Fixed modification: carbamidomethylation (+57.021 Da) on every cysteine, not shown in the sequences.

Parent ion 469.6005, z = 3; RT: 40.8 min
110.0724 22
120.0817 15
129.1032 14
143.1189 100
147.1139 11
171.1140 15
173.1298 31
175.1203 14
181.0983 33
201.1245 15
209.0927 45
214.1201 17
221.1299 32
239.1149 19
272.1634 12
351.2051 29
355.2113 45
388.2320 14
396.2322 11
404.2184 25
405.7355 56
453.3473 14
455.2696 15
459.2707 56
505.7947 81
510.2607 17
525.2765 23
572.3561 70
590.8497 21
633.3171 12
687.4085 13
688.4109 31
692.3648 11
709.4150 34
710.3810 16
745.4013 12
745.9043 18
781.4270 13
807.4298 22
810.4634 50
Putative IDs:
- EPGITVTHLAVNR - 0.99
Monoisotopic mass: 1405.7678 Da; Mass error: +8.5 ppm; Share of listed intensity explained: 66%; Source protein: Transketolase (TKT, P29401); Protein positions: 579-591; Protein's organism: Homo sapiens
Annotation:
| m/z | ion |
|---|---|
| 175.1203 | y1 |
| 388.2320 | y3 |
| 459.2707 | y4 |
| 572.3561 | y5 |
| 709.4150 | y6 |
| 355.2113 | y6++ |
| 810.4634 | y7 |
| 405.7355 | y7++ |
| 455.2696 | y8++ |
| 505.7947 | y9++ |
| 590.8497 | y11++ |
| 209.0927 | b2-H2O |
| 143.1189 | internal-GI-CO |
| 171.1140 | internal-GI |
| 173.1298 | internal-TV-CO |
| 201.1245 | internal-TV |
| 214.1201 | internal-VN |
| 239.1149 | internal-TH |
| 272.1634 | internal-GIT |
| 110.0724 | imm. H |

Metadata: The sample was obtained from Homo sapiens. The method of fragmentation was HCD.